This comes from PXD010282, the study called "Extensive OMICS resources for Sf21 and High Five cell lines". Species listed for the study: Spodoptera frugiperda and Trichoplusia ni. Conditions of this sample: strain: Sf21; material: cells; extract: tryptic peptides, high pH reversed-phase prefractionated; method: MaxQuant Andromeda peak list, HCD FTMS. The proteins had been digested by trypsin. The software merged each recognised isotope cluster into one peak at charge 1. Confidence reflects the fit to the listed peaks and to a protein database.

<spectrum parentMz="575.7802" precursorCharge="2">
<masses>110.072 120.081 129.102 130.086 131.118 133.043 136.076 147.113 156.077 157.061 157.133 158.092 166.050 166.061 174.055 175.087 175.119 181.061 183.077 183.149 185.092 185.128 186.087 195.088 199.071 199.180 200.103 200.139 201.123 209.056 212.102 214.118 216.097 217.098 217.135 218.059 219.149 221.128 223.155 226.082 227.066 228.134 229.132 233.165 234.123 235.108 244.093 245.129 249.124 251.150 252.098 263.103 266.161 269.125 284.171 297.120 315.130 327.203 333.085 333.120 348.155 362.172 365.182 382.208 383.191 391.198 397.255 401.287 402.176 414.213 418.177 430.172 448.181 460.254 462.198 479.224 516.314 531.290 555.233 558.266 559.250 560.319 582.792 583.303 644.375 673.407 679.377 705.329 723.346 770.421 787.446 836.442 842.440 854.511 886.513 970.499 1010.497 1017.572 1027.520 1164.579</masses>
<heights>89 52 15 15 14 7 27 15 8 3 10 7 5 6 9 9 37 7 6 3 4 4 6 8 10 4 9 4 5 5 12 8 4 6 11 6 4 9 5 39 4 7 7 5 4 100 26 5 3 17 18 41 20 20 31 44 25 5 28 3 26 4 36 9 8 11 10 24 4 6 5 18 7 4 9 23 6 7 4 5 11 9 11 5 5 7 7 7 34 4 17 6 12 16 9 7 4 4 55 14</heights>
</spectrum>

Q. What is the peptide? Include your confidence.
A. ENALFPNW[Dioxidation]K
ID confidence: 0.90

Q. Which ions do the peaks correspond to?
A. {"147.113": "y1", "365.182": "y2", "479.224": "y3", "723.346": "y5", "244.093": "b2", "315.130": "b3", "129.102": "y1-H2O", "130.086": "y1-NH3", "348.155": "y2-NH3", "462.198": "y3-NH3", "558.266": "y4-H2O", "559.250": "y4-NH3", "226.082": "b2-H2O", "227.066": "b2-NH3", "297.120": "b3-H2O", "216.097": "a2", "430.172": "PNW[Dioxidation] internal", "120.081": "F immonium"}

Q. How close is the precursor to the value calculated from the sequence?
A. A theoretical m/z of 575.7800 puts the error at +0.3 ppm.

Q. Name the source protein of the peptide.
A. Fumarylacetoacetase (LOC118272026, A0A9R0EUA2, Spodoptera frugiperda), residues 146 to 154; the same sequence is also encoded elsewhere (other genes: 1).